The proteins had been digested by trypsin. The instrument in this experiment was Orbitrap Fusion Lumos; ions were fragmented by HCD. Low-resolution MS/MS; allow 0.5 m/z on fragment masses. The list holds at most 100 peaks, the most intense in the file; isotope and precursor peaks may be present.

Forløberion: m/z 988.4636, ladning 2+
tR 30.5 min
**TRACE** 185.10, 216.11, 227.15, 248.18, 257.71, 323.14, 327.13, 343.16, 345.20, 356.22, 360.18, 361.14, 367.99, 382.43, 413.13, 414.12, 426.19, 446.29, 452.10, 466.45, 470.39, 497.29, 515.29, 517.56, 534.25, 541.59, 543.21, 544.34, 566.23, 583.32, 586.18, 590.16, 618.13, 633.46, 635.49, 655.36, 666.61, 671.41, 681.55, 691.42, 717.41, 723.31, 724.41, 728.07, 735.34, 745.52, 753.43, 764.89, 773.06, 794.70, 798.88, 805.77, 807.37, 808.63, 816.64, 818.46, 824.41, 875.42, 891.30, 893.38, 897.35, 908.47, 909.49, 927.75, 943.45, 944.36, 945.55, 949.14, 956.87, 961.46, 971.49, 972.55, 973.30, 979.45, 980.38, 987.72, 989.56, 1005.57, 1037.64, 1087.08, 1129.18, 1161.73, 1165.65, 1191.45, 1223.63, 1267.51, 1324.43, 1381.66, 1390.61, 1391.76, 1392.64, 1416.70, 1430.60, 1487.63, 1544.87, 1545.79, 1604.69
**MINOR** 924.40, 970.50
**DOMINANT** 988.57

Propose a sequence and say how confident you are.
AGSESYGTADKDFSAQLTK (99%)

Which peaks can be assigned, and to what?
924.40 -> y17^2+, 979.45 -> parent-H2O^2+, 1381.66 -> y13, 216.11 -> b3, 773.06 -> y14^2+, 1544.87 -> y14, 361.14 -> y3, 816.64 -> y15^2+, 691.42 -> y13^2+, 1223.63 -> y11, 909.49 -> y8, 824.41 -> b9, 1545.79 -> y14 isotope, 735.34 -> b8-H2O, 345.20 -> b4, 753.43 -> b8, 1037.64 -> y9, 1487.63 -> b15, 327.13 -> b4-H2O, 248.18 -> y2, 1416.70 -> b14